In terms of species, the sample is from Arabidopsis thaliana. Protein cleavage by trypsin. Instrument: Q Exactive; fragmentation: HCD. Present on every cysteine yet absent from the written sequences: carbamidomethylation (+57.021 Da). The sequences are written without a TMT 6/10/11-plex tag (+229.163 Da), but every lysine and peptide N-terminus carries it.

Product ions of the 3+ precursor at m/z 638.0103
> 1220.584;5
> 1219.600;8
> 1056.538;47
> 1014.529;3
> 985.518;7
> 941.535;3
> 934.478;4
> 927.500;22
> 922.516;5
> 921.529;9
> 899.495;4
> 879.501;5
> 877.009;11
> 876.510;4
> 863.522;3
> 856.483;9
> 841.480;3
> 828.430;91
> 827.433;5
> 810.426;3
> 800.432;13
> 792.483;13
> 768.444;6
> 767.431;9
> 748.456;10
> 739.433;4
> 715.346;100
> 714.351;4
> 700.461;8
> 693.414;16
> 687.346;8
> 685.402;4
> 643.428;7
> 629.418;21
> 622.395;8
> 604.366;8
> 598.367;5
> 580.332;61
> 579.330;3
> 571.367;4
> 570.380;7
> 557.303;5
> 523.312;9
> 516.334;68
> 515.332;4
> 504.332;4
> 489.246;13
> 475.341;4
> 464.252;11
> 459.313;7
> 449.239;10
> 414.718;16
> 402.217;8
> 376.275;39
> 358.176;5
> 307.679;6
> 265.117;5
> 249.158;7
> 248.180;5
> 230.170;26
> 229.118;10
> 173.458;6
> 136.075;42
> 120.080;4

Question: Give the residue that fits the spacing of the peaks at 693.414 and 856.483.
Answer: With a residue mass of 163.063, tyrosine (Y) matches the gap of 163.069.

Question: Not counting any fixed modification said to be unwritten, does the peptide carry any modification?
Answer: Yes. Present: oxidation on M12.

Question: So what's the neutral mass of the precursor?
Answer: Mass (neutral) 1911.009 Da, computed as (m/z − 1.00728) × 3.

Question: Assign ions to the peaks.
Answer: 715.35 [b5]; 828.43 [b6]; 516.33 [y3-CH4SO]; 580.33 [y3]; 1056.54 [b8]; 136.08 [Y immonium]; 376.28 [y1]; 230.17 [intact tag]; 927.50 [b7]; 629.42 [y4-CH4SO]; 693.41 [y4]; 800.43 [a6]; 792.48 [y5-CH4SO]; 489.25 [b3]; 229.12 [int(VE)]; 523.31 [y2]; 856.48 [y5]; 1219.60 [b9]; 687.35 [a5]; 402.22 [b2]; 459.31 [y2-CH4SO]; 985.52 [y6]; 899.50 [a7]; 810.43 [b6-H2O]

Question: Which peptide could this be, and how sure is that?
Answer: GDSPELVEYIGM(+15.99)K
Conf.: 99%
Also possible: -

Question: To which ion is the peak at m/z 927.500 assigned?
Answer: That peak, m/z 927.500, is b7: the first 7 residues (GDSPELV), charge 1+.